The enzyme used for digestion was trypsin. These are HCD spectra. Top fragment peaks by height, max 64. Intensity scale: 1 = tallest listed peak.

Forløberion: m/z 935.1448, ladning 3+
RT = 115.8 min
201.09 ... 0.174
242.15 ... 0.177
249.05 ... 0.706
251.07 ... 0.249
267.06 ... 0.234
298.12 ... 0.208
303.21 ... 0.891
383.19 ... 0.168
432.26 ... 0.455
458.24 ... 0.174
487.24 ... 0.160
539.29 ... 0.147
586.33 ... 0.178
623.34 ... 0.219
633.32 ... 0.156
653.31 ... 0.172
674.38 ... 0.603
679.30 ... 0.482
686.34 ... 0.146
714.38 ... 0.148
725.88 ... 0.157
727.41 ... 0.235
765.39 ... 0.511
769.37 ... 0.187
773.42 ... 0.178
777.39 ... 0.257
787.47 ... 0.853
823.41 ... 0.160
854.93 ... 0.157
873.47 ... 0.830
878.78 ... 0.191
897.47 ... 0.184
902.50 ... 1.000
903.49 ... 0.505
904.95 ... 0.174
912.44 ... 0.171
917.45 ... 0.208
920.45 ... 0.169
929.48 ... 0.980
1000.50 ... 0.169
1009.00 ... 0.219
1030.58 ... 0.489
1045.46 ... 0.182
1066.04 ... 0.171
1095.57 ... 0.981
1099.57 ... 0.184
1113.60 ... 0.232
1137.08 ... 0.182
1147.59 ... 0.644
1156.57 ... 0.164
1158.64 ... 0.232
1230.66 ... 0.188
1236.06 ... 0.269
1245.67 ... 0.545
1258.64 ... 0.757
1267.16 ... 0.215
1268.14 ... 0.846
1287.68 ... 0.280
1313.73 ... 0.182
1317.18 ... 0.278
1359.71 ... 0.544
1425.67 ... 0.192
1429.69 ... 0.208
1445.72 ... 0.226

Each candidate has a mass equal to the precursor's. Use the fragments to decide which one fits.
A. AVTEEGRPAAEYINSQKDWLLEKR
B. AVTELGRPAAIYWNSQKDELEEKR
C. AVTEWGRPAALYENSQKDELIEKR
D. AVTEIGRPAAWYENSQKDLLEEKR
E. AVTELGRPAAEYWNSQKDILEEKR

(E)
The number of matched b and y ions is 3 for A, 5 for B, 13 for C, 14 for D and 18 for E.

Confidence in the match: 90%
Assigned peaks:
y_7 902.50
b_11 1095.57
precursor-NH3^3 929.48
y_2 303.21
y_6 787.47
b_12 1258.64
y_5 674.38
y_10 1245.67
y_11 1359.71
y_8 1030.58
y_3 432.26
y_22^2 1317.18
b_7 727.41
y_9 1158.64
y_10^2 623.34
b_18^2 1009.00
y_19-NH3^2 1137.08
y_12^2 773.42
AE internal 201.09
b_4-H2O 383.19
b_15^2 823.41
y_13^2 854.93
b_11-H2O^2 539.29